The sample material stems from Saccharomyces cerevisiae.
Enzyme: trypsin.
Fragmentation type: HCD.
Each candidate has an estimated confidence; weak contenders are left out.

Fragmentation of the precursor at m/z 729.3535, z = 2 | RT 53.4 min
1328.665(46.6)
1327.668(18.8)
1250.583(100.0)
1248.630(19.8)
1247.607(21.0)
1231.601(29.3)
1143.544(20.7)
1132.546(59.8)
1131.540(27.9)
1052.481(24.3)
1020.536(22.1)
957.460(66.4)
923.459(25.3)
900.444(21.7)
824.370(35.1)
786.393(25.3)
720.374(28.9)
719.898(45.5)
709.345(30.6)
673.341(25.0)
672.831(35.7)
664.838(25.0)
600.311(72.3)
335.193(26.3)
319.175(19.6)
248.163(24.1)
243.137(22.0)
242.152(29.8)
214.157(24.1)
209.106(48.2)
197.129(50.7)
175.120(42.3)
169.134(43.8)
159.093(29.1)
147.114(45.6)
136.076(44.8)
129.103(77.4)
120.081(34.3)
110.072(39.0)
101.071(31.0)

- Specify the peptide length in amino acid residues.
  Residues: 12.

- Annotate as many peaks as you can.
  175.120: y1 +R
600.311: y5
786.393: y6 +W
900.444: y7 +N
957.460: y8 +G
1143.544: y9 +W
159.093: immonium W

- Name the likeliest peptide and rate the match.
  LSNWGNWPNVDR - very strong